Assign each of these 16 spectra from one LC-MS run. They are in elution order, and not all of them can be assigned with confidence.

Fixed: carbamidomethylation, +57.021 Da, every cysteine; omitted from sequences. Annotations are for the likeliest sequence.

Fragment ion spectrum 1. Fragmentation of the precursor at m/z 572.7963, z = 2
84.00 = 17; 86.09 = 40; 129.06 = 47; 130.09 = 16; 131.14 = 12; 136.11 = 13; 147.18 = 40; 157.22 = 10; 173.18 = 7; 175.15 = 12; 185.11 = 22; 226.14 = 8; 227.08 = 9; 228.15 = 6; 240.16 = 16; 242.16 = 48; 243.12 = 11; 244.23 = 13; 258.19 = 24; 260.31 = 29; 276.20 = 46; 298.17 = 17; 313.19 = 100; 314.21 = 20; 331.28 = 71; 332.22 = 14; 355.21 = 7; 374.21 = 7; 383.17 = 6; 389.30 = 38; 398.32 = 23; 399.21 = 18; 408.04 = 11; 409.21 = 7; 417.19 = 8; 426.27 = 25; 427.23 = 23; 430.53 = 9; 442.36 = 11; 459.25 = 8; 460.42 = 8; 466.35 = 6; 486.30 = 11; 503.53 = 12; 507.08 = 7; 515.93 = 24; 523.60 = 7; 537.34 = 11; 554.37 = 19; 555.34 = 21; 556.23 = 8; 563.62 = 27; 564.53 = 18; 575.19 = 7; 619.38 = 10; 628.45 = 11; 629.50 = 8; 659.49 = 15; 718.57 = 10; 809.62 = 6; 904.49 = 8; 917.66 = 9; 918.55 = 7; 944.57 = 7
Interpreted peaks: 129.06 y1-H2O | 147.18 y1 | 173.18 a2 | 226.14 y2-H2O | 227.08 y2-NH3 | 244.23 y2 | 313.19 y3-H2O | 331.28 y3 | 563.62 precursor-H2O²⁺ | 628.45 y6 | 944.57 y9
Suggested sequence: EATTNPTVSPK (80%); or another sequence or form (20%)

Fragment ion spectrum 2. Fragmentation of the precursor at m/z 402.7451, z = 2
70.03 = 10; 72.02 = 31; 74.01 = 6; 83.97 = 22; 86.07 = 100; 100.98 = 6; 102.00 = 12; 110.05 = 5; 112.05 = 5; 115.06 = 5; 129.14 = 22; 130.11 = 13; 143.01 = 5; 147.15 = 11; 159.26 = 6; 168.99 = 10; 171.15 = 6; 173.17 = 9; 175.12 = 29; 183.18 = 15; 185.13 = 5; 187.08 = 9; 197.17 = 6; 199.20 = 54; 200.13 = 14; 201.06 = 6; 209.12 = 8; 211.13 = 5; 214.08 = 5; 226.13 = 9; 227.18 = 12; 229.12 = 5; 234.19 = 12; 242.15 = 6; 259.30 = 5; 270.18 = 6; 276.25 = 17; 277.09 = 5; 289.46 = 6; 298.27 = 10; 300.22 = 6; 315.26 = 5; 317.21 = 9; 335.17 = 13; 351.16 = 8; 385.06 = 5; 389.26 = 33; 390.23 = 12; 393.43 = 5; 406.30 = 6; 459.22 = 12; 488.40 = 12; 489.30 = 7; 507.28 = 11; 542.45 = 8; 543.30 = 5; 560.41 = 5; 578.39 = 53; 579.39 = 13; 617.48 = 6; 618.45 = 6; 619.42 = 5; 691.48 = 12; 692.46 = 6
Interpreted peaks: 129.14 y1-H2O | 147.15 y1 | 199.20 a2 | 209.12 b2-H2O | 227.18 b2 | 234.19 y2 | 270.18 a3 | 298.27 b3 | 317.21 y3-H2O | 335.17 y3 | 389.26 y4-NH3 | 390.23 y4-NH3 isotope | 406.30 y4 | 507.28 y5 | 560.41 y6-H2O | 578.39 y6 | 579.39 y6 isotope | 691.48 y7 | 692.46 y7 isotope
Suggested sequence: LLATATSK (99%)

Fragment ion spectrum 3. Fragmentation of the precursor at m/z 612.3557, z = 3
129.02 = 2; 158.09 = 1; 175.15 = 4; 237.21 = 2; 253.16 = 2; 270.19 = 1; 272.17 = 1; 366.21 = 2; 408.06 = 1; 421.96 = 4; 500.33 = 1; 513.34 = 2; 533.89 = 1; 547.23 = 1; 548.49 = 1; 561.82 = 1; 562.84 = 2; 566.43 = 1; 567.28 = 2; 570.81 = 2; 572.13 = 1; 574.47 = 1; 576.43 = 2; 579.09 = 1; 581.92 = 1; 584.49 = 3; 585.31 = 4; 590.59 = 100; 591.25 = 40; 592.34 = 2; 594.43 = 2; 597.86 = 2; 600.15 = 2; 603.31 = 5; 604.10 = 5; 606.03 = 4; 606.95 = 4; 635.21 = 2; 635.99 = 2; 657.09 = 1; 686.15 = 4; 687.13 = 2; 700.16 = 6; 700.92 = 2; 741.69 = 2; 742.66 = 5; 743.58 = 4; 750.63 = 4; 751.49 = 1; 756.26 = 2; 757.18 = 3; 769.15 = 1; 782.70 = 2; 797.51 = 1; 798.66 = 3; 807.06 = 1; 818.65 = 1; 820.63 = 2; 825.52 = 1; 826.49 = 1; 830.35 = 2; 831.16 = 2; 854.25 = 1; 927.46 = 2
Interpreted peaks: none made
Suggested sequence: no confident match

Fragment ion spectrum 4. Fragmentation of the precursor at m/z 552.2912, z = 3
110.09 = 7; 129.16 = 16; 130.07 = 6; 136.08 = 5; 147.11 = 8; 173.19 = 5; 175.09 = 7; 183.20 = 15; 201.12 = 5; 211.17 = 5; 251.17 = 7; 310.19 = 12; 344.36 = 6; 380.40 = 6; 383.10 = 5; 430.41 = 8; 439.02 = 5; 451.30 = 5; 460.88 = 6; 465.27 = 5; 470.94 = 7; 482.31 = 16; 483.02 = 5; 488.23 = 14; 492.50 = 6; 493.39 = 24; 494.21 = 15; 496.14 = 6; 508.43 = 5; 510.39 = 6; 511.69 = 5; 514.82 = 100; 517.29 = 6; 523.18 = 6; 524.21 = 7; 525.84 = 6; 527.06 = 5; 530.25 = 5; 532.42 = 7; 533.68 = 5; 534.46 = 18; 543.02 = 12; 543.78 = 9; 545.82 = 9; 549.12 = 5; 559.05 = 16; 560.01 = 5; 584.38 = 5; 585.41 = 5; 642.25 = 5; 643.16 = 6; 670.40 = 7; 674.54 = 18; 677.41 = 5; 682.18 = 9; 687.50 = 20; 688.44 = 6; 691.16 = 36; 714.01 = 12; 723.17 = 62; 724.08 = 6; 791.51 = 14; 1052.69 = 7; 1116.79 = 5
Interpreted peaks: 175.09 y1 | 183.20 a2 | 211.17 b2 | 482.31 y14³⁺ | 510.39 y9²⁺ | 514.82 y15³⁺ | 559.05 y10²⁺ | 670.40 y6-NH3 | 674.54 y13²⁺ | 687.50 y6 | 688.44 y6 isotope | 714.01 y14-H2O²⁺ | 723.17 y14²⁺
Suggested sequence: IPPSGSPM[+15.9949]GKPQSSLR (75%); or another sequence or form (25%)

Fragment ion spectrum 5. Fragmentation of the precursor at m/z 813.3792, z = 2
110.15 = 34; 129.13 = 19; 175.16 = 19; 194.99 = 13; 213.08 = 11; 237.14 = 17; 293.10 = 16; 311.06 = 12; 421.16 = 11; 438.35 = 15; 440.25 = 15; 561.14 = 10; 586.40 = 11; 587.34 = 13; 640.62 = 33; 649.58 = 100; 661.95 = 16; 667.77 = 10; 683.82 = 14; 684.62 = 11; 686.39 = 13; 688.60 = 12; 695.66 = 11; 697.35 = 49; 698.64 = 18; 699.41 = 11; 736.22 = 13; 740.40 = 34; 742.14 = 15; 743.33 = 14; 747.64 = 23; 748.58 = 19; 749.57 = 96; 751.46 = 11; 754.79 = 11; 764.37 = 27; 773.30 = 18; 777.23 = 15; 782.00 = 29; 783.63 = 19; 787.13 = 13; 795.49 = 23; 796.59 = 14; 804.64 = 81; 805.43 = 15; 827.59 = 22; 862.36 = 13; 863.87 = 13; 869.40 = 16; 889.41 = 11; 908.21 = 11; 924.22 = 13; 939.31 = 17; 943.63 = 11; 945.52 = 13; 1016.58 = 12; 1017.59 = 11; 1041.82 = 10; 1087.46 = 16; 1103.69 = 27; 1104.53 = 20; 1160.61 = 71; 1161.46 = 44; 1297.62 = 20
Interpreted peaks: 110.15 imm. H | 175.16 y1 | 438.35 a4 | 649.58 y11²⁺ | 697.35 y5 | 740.40 b7-NH3 or y13-H2O²⁺ | 749.57 y13²⁺ | 804.64 precursor-H2O²⁺ | 869.40 y7 | 1016.58 y8 | 1160.61 y10 | 1161.46 y10 isotope | 1297.62 y11
Suggested sequence: KTVHGSFGDFSQCR (99%)

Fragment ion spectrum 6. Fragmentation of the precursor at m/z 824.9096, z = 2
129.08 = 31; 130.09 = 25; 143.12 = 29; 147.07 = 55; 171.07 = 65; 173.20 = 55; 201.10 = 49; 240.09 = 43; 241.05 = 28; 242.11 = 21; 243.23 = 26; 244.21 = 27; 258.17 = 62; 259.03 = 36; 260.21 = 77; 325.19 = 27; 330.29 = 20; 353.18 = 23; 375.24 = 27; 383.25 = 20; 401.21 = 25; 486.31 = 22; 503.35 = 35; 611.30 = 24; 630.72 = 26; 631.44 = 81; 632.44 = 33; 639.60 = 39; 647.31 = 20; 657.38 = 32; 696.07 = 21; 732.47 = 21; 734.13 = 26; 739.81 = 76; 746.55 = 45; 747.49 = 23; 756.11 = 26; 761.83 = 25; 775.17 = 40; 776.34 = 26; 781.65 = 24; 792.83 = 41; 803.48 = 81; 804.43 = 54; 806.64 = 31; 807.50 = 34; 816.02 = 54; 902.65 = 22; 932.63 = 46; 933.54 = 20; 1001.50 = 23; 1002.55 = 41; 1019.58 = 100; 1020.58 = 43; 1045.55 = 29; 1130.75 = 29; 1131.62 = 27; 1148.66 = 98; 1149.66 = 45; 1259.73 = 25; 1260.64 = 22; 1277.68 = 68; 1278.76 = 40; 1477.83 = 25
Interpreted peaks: none made
Suggested sequence: unassigned

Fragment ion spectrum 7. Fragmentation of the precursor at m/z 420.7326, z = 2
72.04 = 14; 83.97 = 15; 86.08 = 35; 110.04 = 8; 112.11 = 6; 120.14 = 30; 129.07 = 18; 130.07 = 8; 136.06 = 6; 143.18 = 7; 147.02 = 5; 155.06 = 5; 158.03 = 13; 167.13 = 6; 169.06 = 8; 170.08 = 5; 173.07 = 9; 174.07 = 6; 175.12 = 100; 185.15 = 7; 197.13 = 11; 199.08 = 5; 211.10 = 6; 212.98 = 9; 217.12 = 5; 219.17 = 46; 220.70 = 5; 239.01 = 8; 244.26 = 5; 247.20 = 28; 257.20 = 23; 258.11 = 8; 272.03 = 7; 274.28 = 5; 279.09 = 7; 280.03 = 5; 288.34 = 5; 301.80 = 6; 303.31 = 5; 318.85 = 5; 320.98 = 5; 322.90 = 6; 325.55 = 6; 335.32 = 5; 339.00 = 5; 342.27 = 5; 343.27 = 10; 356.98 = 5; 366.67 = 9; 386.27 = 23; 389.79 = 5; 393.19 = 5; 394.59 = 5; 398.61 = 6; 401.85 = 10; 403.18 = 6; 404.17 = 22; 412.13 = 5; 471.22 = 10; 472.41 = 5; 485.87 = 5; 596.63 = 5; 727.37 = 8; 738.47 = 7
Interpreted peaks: none made
Suggested sequence: no peptide assigned

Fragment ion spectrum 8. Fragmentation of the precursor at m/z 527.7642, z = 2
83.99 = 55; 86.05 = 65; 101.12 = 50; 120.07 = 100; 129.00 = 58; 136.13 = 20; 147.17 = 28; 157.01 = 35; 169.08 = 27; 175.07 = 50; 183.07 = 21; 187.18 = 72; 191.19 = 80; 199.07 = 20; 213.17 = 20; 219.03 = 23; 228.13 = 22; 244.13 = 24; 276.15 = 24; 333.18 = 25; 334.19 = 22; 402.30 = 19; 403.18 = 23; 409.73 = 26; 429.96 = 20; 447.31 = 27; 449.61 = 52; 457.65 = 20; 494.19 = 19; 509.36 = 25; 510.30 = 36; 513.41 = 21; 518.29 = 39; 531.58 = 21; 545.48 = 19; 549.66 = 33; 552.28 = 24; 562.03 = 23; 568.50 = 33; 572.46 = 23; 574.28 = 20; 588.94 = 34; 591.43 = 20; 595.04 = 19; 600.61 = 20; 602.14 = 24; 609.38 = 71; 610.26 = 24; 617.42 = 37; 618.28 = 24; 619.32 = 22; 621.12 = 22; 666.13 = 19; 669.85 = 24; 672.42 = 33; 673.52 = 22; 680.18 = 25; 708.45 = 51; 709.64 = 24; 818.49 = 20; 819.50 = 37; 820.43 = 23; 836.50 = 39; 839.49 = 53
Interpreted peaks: 120.07 imm. F | 147.17 y1 | 191.19 a2 | 219.03 b2 | 276.15 y2 | 333.18 y3 | 609.38 y5 | 610.26 y5 isotope | 708.45 y6 | 709.64 y6 isotope | 818.49 y7-H2O | 836.50 y7
Suggested sequence: AFQVFEGEK (90%)

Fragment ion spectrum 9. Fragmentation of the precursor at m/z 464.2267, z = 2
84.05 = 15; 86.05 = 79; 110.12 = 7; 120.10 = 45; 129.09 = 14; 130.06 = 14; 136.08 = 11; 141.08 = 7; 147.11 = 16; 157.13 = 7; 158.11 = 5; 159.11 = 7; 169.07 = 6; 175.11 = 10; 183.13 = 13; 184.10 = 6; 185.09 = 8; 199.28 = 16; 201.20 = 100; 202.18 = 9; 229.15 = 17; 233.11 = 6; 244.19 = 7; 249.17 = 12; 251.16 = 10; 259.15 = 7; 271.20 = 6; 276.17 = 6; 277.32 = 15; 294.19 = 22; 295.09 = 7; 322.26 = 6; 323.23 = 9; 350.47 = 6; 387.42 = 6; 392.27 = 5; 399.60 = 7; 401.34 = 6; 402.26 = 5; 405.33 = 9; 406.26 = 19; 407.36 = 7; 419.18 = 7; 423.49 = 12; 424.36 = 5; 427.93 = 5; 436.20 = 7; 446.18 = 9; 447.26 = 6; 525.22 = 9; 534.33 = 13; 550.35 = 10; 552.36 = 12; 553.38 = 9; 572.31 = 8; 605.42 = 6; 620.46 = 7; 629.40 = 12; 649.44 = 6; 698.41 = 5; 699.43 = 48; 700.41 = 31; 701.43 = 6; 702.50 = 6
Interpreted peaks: 86.05 imm. L/I | 120.10 imm. F | 129.09 y1-H2O | 147.11 y1 | 201.20 a2 | 229.15 b2 | 276.17 y2-H2O | 294.19 y2 | 405.33 y3-H2O | 406.26 y3-NH3 | 407.36 y3-NH3 isotope | 534.33 y4-H2O | 552.36 y4 | 699.43 y5
Suggested sequence: DLFEEFK (95%)

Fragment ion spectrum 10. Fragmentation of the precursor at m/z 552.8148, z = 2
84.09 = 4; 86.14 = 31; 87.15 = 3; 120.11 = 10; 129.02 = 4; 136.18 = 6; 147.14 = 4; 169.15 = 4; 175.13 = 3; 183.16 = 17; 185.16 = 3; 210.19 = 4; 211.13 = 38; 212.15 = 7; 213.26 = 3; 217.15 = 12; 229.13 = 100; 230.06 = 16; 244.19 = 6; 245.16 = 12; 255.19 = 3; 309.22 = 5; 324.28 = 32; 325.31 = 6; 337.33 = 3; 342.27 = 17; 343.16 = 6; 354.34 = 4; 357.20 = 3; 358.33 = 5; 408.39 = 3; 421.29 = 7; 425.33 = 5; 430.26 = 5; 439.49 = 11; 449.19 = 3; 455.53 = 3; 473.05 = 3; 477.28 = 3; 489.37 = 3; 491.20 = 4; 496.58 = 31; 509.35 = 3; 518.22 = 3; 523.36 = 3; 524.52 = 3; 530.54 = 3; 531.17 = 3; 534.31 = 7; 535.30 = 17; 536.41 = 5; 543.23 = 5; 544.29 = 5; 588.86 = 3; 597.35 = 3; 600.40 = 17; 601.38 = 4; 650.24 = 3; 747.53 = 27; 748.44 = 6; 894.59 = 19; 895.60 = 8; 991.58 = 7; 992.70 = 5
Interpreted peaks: 120.11 imm. F | 175.13 y1 | 183.16 a2 | 211.13 b2 | 255.19 y2-NH3 | 358.33 b3 | 430.26 y4 | 477.28 a4 | 496.58 y9²⁺ | 543.23 y5 | 600.40 y6 | 601.38 y6 isotope | 747.53 y7 | 748.44 y7 isotope | 894.59 y8 | 895.60 y8 isotope | 991.58 y9 | 992.70 y9 isotope
Suggested sequence: IPFFGLSAPR (99%)

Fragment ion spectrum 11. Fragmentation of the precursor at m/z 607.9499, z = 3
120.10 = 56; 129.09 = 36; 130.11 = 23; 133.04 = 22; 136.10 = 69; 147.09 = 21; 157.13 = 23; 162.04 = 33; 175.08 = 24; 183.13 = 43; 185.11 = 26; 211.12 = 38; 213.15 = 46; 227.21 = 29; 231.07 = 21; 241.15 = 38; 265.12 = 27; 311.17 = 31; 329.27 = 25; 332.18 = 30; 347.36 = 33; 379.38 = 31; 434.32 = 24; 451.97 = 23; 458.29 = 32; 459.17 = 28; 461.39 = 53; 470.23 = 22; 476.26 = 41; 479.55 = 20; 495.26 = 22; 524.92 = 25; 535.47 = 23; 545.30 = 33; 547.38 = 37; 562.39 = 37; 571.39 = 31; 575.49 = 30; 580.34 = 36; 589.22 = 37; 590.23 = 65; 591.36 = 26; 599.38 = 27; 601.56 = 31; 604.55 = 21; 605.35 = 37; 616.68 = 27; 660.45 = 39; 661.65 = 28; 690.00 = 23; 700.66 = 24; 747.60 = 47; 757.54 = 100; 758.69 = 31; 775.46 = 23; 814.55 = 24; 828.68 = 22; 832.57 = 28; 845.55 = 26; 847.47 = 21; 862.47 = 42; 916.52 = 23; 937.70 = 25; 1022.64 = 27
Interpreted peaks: none made
Suggested sequence: unknown

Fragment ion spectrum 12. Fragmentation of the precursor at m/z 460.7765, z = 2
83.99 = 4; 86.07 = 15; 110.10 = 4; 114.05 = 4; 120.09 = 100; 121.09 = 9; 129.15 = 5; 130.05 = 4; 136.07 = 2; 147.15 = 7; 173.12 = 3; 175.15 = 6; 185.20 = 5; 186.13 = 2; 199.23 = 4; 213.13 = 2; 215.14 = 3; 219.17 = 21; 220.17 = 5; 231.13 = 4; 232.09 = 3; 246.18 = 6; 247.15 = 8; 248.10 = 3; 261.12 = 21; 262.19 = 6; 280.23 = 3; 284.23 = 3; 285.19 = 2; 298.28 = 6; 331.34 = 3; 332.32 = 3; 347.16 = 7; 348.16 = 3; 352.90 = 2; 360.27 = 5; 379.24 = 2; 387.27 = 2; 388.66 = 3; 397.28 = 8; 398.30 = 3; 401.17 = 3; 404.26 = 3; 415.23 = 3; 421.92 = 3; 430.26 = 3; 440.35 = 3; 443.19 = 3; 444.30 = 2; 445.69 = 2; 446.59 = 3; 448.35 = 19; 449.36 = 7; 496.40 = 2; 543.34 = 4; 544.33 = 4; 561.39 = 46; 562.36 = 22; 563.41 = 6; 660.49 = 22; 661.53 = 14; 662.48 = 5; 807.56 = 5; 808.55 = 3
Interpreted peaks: 114.05 b1 | 120.09 imm. F | 129.15 y1-H2O | 147.15 y1 | 246.18 y2 | 261.12 b2 | 332.32 a3 | 360.27 b3 | 430.26 y4-H2O | 448.35 y4 | 449.36 y4 isotope | 561.39 y5 | 562.36 y5 isotope | 660.49 y6 | 807.56 y7
Suggested sequence: [+42.0106]-AFVLTTVK (99%)

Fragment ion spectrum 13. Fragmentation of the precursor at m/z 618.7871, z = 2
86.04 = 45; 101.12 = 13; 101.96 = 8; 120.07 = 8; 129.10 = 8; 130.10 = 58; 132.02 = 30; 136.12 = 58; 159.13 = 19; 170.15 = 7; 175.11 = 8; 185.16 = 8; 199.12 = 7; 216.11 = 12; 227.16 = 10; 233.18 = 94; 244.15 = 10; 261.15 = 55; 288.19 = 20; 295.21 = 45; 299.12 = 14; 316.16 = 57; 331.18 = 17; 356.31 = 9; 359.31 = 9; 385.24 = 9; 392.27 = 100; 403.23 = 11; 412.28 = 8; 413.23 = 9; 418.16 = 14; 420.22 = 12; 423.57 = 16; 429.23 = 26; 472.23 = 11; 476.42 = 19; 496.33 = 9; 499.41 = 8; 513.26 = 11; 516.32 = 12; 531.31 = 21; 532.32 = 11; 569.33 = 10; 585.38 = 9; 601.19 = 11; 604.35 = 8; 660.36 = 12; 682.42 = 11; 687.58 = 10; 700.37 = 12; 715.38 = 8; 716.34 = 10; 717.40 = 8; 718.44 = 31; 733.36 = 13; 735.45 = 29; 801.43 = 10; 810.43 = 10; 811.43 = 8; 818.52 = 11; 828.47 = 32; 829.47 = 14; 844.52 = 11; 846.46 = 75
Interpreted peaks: none made
Suggested sequence: not identified

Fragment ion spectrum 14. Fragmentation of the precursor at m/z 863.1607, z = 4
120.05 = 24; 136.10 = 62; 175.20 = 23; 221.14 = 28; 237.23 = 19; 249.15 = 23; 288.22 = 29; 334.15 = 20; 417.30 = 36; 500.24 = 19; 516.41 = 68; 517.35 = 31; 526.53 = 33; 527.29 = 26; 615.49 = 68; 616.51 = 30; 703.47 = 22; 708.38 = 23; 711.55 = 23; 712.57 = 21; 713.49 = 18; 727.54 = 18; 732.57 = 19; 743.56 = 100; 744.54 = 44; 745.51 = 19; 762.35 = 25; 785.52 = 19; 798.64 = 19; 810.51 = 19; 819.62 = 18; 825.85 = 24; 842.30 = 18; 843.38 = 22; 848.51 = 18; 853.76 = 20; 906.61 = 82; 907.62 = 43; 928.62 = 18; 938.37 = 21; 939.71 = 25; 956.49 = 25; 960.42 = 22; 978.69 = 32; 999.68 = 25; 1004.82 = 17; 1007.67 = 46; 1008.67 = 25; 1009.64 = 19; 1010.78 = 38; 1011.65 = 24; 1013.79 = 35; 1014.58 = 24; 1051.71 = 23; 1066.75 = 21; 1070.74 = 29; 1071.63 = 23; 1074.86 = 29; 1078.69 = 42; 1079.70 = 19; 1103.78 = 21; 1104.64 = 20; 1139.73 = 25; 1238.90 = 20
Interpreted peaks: 136.10 imm. Y | 175.20 y1 | 221.14 a2 | 249.15 b2 | 288.22 y2 | 417.30 y3 | 516.41 y4 | 517.35 y4 isotope | 615.49 y5 | 616.51 y5 isotope | 743.56 y6 | 744.54 y6 isotope | 906.61 y7 | 907.62 y7 isotope | 938.37 b8-H2O | 956.49 b8 | 1007.67 y8 | 1008.67 y8 isotope | 1013.79 b17²⁺ | 1078.69 y9 | 1079.70 y9 isotope | 1103.78 b19-H2O²⁺
Suggested sequence: FTYDQDGEPIQTFHFQAPTM[+15.9949]ATYQVVELR isolated at M+1 (90%)

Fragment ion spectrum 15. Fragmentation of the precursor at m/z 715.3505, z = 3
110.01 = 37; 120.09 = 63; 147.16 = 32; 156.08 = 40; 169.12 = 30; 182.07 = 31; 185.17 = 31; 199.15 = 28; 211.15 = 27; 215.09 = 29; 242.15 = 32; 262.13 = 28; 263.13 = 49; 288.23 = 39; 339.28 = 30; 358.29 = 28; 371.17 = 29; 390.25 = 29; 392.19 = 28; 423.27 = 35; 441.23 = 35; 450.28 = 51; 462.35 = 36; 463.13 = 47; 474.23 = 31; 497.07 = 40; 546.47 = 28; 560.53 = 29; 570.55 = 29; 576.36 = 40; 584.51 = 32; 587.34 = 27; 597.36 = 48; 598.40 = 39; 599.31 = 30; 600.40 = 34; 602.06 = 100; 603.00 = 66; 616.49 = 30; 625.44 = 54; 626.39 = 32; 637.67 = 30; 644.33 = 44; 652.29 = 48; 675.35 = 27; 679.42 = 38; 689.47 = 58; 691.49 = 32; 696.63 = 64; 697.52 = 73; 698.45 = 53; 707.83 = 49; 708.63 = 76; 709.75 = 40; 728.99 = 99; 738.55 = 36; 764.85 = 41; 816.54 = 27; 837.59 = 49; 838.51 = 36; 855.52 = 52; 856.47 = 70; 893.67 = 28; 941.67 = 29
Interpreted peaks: none made
Suggested sequence: none found

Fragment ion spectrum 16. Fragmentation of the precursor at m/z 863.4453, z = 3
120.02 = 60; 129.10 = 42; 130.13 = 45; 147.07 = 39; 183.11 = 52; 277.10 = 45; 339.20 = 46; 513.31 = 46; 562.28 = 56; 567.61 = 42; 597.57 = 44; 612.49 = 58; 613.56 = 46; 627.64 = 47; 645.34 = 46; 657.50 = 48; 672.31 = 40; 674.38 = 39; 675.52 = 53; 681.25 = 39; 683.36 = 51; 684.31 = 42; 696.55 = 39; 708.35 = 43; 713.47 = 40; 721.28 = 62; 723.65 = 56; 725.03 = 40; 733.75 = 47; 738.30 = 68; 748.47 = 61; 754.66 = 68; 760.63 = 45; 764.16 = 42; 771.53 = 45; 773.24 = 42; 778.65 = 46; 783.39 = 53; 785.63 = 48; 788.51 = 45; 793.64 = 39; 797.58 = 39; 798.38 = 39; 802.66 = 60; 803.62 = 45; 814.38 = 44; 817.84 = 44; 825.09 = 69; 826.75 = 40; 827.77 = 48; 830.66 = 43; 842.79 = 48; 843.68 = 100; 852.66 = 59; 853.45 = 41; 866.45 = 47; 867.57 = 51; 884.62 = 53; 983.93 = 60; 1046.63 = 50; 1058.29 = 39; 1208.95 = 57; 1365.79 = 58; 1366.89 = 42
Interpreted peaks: none made
Suggested sequence: not identified

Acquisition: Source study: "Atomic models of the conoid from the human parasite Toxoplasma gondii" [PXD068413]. Sample species: Toxoplasma gondii. Protein digestion was performed with trypsin. MS/MS acquired on Orbitrap Eclipse. Fragment masses are of low resolution, good to about 0.5 m/z.